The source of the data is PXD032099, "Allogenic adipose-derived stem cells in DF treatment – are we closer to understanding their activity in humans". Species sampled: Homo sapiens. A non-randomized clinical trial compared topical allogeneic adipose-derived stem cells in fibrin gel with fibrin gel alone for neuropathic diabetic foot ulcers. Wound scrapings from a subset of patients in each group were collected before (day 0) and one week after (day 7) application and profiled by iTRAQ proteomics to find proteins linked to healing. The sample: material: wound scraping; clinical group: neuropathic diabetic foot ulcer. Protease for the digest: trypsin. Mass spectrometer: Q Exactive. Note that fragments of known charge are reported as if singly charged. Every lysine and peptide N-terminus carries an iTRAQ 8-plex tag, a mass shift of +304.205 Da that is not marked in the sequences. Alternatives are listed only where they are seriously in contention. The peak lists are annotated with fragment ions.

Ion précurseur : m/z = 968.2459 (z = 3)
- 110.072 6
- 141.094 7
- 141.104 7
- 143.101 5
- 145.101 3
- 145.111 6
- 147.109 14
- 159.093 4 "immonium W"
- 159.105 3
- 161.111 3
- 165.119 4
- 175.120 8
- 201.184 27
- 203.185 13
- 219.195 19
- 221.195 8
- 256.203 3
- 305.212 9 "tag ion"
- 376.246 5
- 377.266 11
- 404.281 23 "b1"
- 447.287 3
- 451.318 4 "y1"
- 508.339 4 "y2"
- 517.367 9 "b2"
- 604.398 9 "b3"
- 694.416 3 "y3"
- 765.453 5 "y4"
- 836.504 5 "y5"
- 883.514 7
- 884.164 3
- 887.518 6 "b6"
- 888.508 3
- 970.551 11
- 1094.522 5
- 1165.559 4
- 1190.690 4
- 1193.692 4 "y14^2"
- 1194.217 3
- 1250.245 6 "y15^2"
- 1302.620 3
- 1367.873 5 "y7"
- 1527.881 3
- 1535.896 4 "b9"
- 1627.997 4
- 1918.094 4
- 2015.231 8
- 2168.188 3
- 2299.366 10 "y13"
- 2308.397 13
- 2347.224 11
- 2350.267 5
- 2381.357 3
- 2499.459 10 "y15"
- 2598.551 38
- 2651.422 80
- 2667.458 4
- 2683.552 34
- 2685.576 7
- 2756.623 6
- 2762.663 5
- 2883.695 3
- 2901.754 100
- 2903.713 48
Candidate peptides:
1) VLSPADKTN[Deamidated]VKAAWGK (0.95)
Molecular formula: C104[13C]28H220N32[15N]4O35 | Precursor error: -7.0 ppm | Explained intensity: 17% | Bond coverage: 10 of 15 | Species: Homo sapiens | Neutral mass: 2901.716 Da | Order not shown by the fragments: P4-D6, K7-N9, V10-K11